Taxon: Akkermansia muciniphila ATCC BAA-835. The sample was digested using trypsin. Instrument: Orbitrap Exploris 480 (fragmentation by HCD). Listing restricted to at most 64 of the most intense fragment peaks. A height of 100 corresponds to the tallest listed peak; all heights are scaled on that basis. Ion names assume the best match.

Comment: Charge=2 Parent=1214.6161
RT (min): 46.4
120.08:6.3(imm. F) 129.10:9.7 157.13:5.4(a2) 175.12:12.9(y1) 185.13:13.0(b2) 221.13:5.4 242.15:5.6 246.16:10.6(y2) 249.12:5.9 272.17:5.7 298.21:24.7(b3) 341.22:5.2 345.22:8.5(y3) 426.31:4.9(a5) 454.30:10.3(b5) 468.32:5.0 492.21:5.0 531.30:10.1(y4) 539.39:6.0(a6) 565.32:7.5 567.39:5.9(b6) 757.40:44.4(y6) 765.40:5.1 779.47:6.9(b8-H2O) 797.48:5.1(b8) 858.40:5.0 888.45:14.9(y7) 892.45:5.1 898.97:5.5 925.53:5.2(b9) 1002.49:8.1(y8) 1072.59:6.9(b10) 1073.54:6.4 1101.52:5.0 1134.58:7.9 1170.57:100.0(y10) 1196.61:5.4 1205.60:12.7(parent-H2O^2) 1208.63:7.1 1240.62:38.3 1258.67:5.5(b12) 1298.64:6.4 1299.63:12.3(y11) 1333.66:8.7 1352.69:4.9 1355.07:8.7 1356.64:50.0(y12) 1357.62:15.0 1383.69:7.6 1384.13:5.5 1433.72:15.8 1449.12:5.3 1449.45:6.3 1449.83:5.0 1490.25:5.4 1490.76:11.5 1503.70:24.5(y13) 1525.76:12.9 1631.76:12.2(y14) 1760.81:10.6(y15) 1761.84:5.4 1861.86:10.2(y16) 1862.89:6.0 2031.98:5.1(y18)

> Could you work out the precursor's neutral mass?
That works out to 2427.218 Da: (m/z − 1.00728) × 2.

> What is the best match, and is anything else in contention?
ALLVGLTEQFGEPANMPEWVAR
Probability: 99%

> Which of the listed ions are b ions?
b2, b3, b5, b6, b8, b9, b10 and b12.

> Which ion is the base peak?
The peak at m/z 1170.57 is assigned to y10, which represents the last 10 residues (PANMPEWVAR), charge 1+.

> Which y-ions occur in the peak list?
y1, y2, y3, y4, y6, y7, y8, y10, y11, y12, y13, y14, y15, y16 and y18.

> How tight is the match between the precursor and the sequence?
The mass error is -3.3 ppm, as the calculated m/z is 1214.6201.